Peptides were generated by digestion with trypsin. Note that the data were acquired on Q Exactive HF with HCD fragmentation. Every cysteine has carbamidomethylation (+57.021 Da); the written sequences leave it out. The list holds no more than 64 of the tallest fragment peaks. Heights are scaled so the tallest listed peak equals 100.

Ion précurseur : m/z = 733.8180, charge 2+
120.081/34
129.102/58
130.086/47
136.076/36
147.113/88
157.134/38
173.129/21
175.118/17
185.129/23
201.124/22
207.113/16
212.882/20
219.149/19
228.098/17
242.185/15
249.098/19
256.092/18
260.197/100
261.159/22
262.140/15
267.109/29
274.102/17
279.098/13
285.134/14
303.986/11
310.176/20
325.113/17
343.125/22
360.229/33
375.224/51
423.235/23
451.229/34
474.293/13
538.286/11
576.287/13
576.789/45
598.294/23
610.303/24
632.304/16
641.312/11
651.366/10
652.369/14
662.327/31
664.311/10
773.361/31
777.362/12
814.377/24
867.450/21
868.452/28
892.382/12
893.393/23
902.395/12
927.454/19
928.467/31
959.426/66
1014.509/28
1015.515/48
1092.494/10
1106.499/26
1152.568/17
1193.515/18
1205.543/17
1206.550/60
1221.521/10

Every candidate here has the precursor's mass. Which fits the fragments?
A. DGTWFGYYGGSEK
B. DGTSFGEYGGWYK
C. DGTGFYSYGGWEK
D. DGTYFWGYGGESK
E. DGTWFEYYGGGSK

The peptide is DGTSFGEYGGWYK (B). Count the b and y ions that match: 3 for A, 9 for B, 4 for C, 3 for D and 3 for E.

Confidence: confident, 99%
Peak annotations: 147.113 y(1)+, 959.426 y(8)+, 129.102 y(1)-H2O+, 130.086 y(1)-NH3+, 136.076 imm. Y, 120.081 imm. F, 773.361 y(6)+, 1106.499 y(9)+, 610.303 y(5)+, 343.125 b(4)-H2O+, 310.176 y(2)+, 1193.515 y(10)+, 256.092 b(3)-H2O+, 274.102 b(3)+, 902.395 y(7)+